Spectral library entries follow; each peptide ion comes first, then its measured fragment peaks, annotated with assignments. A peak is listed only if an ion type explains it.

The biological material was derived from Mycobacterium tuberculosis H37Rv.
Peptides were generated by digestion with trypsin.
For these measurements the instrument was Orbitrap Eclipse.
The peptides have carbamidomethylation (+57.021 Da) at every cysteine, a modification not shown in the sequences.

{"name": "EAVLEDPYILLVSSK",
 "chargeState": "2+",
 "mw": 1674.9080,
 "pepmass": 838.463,
 "mz_values": [136.08,173.09,183.08,201.09,282.14,300.16,321.18,420.25,457.23,533.33,646.42,699.45,1019.61,1134.64,1135.64,1246.66,1263.69,1264.69,1376.76,1377.76],
 "intensity_values": [28,36,51,100,40,83,64,38,18,40,36,19,93,65,74,15,67,73,41,46],
 "assignment": ["imm(Y)","a2","b2-H2O","b2","b3-H2O","b3","y3","y4","internal VLED","y5","y6","internal PYILLV","y9","y10","y10 isotope","y11-NH3","y11","y11 isotope","y12","y12 isotope"]}
Confidence: 99%

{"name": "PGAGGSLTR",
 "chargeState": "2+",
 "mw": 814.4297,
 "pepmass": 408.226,
 "mz_values": [112.09,127.09,155.08,158.09,173.13,175.12,187.14,197.13,201.12,215.14,226.12,259.14,273.12,276.17,476.28,533.30,590.33,661.36,700.37,701.36,718.38],
 "intensity_values": [2,10,20,9,3,37,4,4,5,5,4,5,2,2,3,6,21,29,4,4,100],
 "assignment": ["imm(R-NH3)","a2","b2","y1-NH3","internal SL-CO","y1","internal LT-CO","internal LT-H2O","internal SL","internal LT","b3","y2-NH3","internal AGGS","y2","y4","y5","y6","y7","y8-H2O","y8-NH3","y8"]}
Confidence: 90%

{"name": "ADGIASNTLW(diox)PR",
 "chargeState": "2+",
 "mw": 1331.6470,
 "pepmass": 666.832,
 "mz_values": [175.12,187.07,244.09,272.17,329.18,357.18,444.22,473.22,490.24,603.33,704.38,818.42,905.45,958.47,959.46,976.48,1146.58],
 "intensity_values": [24,10,31,22,15,7,31,28,10,12,10,21,53,8,11,100,7],
 "assignment": ["y1","b2","b3","y2","a4","b4","y7-H2O++","y3-NH3","y3","y4","y5","y6","y7","y8-H2O","y8-NH3","y8","y10"]}
Confidence: 90%

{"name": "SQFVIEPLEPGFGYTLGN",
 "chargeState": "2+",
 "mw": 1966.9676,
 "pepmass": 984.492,
 "mz_values": [120.08,133.06,173.06,183.15,187.14,190.08,211.14,215.14,216.10,219.15,243.13,247.14,303.17,304.13,322.14,340.19,359.17,360.23,363.17,404.21,425.18,434.24,444.23,462.24,489.27,522.24,557.30,575.32,623.28,641.33,686.35,704.36,801.41,907.43,908.42,914.50,925.44,1043.54,1264.62],
 "intensity_values": [6,7,6,5,7,10,5,5,36,8,10,9,7,5,5,18,9,5,60,6,5,11,7,40,7,16,6,13,12,8,7,14,6,9,19,6,100,11,18],
 "assignment": ["imm(F)","y1","y2-NH3","internal PL-CO","internal TL-CO","y2","internal PL","internal TL","b2","internal FV-CO","internal IE","internal FV","y3","internal GYT-H2O","internal GYT","internal IEP","internal PGFG","internal FVI","b3","y4","internal GFGY","a4","b4-H2O","b4","internal FVIE","internal PGFGY","b5-H2O","b5","internal PGFGYT","internal PLEPGF","b6-H2O","b6","b7","y9-H2O","y9-NH3","b8","y9","b9","y12"]}
Confidence: 99%